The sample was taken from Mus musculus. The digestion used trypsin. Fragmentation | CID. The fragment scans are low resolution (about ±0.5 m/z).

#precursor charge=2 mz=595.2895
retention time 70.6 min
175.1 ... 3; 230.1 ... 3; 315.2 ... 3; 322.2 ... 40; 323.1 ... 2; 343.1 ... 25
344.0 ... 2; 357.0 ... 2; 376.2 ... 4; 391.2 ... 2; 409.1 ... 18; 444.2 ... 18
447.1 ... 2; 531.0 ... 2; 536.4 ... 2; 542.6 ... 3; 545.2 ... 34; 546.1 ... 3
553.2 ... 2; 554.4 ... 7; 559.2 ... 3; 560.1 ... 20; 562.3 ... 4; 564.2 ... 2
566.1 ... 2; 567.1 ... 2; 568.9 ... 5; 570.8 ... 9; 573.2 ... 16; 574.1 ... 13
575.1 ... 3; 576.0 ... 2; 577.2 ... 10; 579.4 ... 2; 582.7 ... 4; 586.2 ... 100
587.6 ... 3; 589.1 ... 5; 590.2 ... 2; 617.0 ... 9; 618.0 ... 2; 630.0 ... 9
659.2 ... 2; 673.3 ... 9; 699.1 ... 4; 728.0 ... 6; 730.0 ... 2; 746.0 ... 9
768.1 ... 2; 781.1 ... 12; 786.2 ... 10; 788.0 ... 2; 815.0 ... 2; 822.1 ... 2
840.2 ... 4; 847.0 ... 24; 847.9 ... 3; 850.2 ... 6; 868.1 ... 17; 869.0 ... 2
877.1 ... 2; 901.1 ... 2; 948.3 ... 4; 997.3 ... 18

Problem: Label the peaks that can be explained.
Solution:
mz,ion
175.1,y1
322.2,y2
409.1,y3
560.1,y4
617.0,y5
746.0,y6
847.0,y7
343.1,b1
444.2,b2
573.2,b3
630.0,b4
781.1,b5
868.1,b6
728.0,y6-H2O
850.2,b6-H2O
997.3,b7-H2O
315.2,a1
545.2,a3
840.2,a6
586.2,parent-H2O^2+
618.0,y5 iso1
847.9,y7 iso1
869.0,b6 iso1

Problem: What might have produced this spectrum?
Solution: [TMT6plex]-LTEGC[Trioxidation]SFR (prob. 0.90)

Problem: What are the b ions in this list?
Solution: b1, b2, b3, b4, b5 and b6.